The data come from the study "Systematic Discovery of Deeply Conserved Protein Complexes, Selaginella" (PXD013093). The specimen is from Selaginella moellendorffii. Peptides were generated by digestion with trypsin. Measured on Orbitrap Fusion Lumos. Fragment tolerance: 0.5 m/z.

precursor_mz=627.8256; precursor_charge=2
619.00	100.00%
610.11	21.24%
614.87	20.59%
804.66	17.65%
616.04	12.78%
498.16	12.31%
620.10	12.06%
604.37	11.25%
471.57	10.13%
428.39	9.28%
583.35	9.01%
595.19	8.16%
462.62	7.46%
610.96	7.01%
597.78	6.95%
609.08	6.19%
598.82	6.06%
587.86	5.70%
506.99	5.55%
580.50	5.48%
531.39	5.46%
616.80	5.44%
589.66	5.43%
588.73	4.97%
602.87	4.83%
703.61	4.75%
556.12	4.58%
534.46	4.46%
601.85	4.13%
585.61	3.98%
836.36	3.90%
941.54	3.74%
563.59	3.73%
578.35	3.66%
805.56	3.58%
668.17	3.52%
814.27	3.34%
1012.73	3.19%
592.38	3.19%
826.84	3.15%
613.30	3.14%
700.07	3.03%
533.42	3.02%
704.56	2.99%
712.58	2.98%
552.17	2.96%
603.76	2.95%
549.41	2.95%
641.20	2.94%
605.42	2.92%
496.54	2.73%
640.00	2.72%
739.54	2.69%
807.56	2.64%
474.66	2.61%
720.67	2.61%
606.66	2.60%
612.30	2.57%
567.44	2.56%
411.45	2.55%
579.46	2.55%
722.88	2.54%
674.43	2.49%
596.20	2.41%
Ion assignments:
- 604.37: y6
- 804.66: y8 +TV
- 941.54: y9 +H
- 471.57: y9(2+)
- 552.17: b5
- 836.36: b8 +VAN
- 619.00: p-18(2+)
- 605.42: y6 iso1
- 805.56: y8 iso1
Rank 1: EIAHTVANSANK
Confidence: 99%
Could also be: none
Formula: C52H87N17O19 | Precursor error: +0.2 ppm | Stretches of unproven order: E1-A3, A7-N8, S9-K12